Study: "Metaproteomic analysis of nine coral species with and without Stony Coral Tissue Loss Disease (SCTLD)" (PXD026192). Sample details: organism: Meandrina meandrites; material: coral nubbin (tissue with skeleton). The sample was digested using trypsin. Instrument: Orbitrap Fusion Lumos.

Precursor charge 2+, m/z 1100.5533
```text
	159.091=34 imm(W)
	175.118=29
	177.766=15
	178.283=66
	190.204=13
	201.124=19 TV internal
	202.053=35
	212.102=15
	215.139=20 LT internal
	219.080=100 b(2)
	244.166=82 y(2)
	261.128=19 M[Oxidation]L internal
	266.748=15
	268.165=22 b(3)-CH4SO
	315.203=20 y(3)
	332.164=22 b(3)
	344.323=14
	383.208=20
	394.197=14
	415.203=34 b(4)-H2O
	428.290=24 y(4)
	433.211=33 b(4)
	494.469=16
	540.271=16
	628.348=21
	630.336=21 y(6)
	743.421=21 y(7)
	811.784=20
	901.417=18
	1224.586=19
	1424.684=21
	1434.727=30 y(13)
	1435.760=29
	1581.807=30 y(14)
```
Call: AM[Oxidation]LTWFDYVNTVLSDLAPK [firm]
Mods: oxidation on M2
Calculated monoisotopic mass: 2199.0922 Da
Precursor error: -0.1 ppm
Matched intensity: 57%
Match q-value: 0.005
Residues the ladder does not order: A1-M2, D7-V12, S14-D15, P18-K19